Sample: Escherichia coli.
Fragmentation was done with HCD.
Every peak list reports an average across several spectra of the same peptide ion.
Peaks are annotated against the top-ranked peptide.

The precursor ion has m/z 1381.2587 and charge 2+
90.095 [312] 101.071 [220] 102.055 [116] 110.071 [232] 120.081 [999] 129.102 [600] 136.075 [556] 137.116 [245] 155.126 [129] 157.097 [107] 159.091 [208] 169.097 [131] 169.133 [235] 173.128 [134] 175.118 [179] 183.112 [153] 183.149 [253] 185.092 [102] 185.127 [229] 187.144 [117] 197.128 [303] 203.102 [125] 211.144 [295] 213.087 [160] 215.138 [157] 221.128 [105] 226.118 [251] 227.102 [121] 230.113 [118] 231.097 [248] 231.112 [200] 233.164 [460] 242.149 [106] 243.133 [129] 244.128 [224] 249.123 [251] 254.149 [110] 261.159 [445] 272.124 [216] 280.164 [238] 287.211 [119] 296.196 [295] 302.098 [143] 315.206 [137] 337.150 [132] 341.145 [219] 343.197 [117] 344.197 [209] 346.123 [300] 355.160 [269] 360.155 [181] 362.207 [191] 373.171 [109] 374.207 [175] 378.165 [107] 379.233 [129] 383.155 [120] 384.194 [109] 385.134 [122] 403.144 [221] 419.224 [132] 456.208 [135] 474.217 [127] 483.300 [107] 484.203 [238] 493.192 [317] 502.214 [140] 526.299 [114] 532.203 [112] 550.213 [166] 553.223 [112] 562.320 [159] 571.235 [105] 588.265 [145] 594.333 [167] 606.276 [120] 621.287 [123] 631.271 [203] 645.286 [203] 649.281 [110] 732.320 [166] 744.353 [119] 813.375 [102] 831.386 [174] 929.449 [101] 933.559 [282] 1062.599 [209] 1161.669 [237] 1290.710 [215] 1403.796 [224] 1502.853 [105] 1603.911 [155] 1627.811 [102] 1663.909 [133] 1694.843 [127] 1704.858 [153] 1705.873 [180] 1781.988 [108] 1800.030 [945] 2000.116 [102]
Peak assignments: 101.071 [imm. Q]; 102.055 [imm. E]; 120.081 [imm. F]; 137.116 [y1-H2O]; 155.126 [y1]; 226.118 [internal-GVS-H2O]; 233.164 [a2]; 244.128 [internal-GVS]; 261.159 [b2]; 272.124 [internal-DGV]; 302.098 [internal-EDG]; 344.197 [b3-H2O]; 346.123 [internal-TED]; 360.155 [internal-FTE-H2O]; 362.207 [b3]; 378.165 [internal-FTE]; 403.144 [internal-TEDG]; 483.300 [y4]; 493.192 [internal-FTED]; 588.265 [b5-H2O]; 606.276 [b5]; 645.286 [b6-H2O]; 744.353 [b7-H2O]; 831.386 [b8-H2O]; 933.559 [y8]; 1062.599 [y9]; 1161.669 [y10]; 1290.710 [y11]; 1403.796 [y12]; 1502.853 [y13]; 1603.911 [y14]; 1800.030 [y16]
Sequences that fit:
#1 IFTEDGVSIPVTVIEVEANR[+10.0083]VTQVK[+8.0142], probability 99%
Molecular formula: C110[13C]12H203N25[15N]6O40; Explained intensity: 41%; Source protein: Large ribosomal subunit protein uL3 (rplC, P60438); Taxon: Escherichia coli; Order not shown by the fragments: I1-F2, E4-D5, G6-I9, P10-V11, A18-V21, T22-V24